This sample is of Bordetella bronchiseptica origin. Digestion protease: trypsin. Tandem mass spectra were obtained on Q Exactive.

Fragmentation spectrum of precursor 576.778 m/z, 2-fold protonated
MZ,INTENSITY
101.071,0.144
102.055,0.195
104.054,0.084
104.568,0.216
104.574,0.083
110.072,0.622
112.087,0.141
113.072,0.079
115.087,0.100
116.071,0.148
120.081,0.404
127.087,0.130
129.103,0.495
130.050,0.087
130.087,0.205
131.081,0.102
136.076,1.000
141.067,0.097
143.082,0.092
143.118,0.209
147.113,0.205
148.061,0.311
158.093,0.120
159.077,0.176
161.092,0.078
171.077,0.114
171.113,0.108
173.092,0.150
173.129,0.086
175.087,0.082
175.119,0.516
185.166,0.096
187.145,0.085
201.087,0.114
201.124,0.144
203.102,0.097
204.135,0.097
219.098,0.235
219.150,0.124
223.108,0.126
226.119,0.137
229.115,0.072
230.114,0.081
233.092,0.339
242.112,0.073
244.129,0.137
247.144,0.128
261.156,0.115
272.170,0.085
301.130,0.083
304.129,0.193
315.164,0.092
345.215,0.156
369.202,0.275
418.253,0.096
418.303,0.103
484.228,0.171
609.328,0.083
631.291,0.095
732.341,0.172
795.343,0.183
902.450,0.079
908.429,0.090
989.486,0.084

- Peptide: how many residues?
  It has 10 residues.

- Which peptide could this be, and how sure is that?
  {"YSAVTFN(deam)GHR": "almost certain, 99%"}

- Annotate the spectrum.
  175.119 -> y(1) | 369.202 -> y(3) | 484.228 -> y(4) | 631.291 -> y(5) | 732.341 -> y(6) | 902.450 -> y(8) | 989.486 -> y(9) | 158.093 -> y(1)-NH3 | 233.092 -> b(2)-H2O | 304.129 -> b(3)-H2O | 223.108 -> a(2) | 110.072 -> imm. H | 112.087 -> imm. R-NH3 | 120.081 -> imm. F | 136.076 -> imm. Y

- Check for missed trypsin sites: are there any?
  Count: 0.